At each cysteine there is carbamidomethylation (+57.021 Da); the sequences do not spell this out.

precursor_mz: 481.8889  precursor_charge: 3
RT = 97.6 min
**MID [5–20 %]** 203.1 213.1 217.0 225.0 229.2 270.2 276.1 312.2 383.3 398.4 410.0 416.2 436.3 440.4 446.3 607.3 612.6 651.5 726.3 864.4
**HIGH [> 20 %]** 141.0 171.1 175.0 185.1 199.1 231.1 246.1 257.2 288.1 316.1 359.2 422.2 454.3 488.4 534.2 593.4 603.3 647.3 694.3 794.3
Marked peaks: {"y1 +R": 175.0, "y2 +A": 246.1, "y3 +I": 359.2, "y4 +E": 488.4, "y5 +D": 603.3, "y10++": 607.3, "b2 +DD": 231.1, "b3 +G": 288.1, "b4 +K": 416.2, "b6 +YD": 694.3, "y2-NH3": 229.2, "b2-H2O": 213.1, "b9-H2O++": 534.2, "a2": 203.1}
Match: DDGKYDFDEIAR
Reliability: 0.99
Other candidates: none in contention
Modifications: none
Elemental formula: C62H90N16O24
Precursor error: +9.3 ppm
Intensity explained: 45%
Bond coverage: 9 of 11
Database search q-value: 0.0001
Precursor neutral mass: 1442.645 Da
Order taken from the database: Y5-D6

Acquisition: The sample material stems from Leishmania donovani. Conditions of this sample: strain: HU3; material: promastigote cells; time: mid-logarithmic growth phase; medium: RPMI with 10% fetal bovine serum and hemin. Protease used: trypsin. Data were collected on LTQ Orbitrap Velos. Fragment masses are of low resolution, good to about 0.5 m/z.